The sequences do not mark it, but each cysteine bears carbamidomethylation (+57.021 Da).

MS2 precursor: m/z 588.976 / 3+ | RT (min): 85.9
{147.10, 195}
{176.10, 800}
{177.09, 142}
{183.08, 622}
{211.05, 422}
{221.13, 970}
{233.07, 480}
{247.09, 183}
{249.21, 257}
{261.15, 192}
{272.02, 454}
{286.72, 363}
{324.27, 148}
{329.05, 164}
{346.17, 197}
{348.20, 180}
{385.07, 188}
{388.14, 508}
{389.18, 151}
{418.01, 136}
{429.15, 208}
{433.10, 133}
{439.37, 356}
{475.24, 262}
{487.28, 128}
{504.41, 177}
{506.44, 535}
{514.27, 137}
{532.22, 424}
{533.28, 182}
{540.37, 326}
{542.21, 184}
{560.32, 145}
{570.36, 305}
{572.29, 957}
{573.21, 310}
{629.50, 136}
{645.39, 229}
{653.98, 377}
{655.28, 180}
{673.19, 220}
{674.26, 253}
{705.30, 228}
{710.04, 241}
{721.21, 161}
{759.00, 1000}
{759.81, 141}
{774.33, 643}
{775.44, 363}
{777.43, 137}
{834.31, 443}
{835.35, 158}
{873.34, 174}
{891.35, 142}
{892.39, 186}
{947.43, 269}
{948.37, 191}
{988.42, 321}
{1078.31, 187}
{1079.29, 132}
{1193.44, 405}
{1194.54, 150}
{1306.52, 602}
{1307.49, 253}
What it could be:
1. FTPILDMIEDDSLKK 99%
Mods: none; Explained intensity: 44%; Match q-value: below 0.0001; Protein: SufB/sufD domain protein (HMPREF0389_01107, D6GQY0); Taxon: Filifactor alocis; Residues whose order the peaks leave open: F1-T2, L13-K14
Annotation: y1+ at 147.10 | y3+ at 388.14 | y4+ at 475.24 | y6+ at 705.30 | y7+ at 834.31 | y7++ at 418.01 | y8+ at 947.43 | y9+ at 1078.31 | y10+ at 1193.44 | y11+ at 1306.52 | y11++ at 653.98 | y13++ at 759.00 | y13+++ at 506.44 | b3+ at 346.17 | b5+ at 572.29 | a2+ at 221.13 | y3+ 13C at 389.18 | b5+ 13C at 573.21 | y7+ 13C at 835.35 | y8+ 13C at 948.37 | y9+ 13C at 1079.29 | y10+ 13C at 1194.54 | y11+ 13C at 1307.49

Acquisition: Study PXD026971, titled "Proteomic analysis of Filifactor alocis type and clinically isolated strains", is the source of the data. Sample origin: Filifactor alocis. The sample: material: cells; medium: fastidious anaerobe agar; time: 3 days; extract: tryptic digest (PreOmics iST). Peptides were produced with trypsin as the protease. Note that the data were acquired on Orbitrap Fusion with HCD fragmentation. Fragments were measured at unit resolution, so match them within 0.5 m/z.